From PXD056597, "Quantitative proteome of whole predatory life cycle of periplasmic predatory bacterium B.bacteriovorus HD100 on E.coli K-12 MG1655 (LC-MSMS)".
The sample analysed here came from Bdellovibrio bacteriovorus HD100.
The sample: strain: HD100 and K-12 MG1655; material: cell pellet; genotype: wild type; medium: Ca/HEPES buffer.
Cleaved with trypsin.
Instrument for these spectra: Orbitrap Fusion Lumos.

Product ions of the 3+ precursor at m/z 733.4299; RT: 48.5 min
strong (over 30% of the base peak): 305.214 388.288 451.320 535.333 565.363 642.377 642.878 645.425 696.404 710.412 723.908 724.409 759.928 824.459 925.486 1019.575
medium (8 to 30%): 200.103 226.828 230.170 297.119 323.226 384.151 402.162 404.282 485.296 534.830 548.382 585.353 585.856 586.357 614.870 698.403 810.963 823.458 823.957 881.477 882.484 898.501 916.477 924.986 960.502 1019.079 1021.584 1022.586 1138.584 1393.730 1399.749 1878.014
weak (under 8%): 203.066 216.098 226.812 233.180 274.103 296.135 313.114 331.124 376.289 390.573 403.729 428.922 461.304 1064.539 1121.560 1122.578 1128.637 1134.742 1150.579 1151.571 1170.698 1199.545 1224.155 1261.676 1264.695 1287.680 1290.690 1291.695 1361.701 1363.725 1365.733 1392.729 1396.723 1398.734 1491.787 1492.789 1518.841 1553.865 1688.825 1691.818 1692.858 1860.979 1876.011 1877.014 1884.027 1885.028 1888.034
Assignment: [+304.2071]-VGQESMGAGK[+304.2071]PPK[+304.2071] [90%]
Modified residues: a TMTpro tag on the N-terminus, a TMTpro tag on K10 and a TMTpro tag on K13; Formula: C78[13C]21H167N19[15N]6O27S; Monoisotopic mass: 2197.2711 Da; Mass error: -1.4 ppm; Explained intensity: 16%; Backbone bonds with an ion: 6 of 12; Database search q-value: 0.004; Source protein: Protein BatD (batD, Q6MJI6); Protein positions: 134-146; Organism: Bdellovibrio bacteriovorus; Precursor neutral mass: 2197.268 Da
Interpreted peaks: 451.320 y1 | 645.425 y3 | 1134.742 y5 | 404.282 b1 | 461.304 b2 | 1064.539 b8 | 1121.560 b9 | 1553.865 b10 | 376.289 a1 | 305.214 tag ion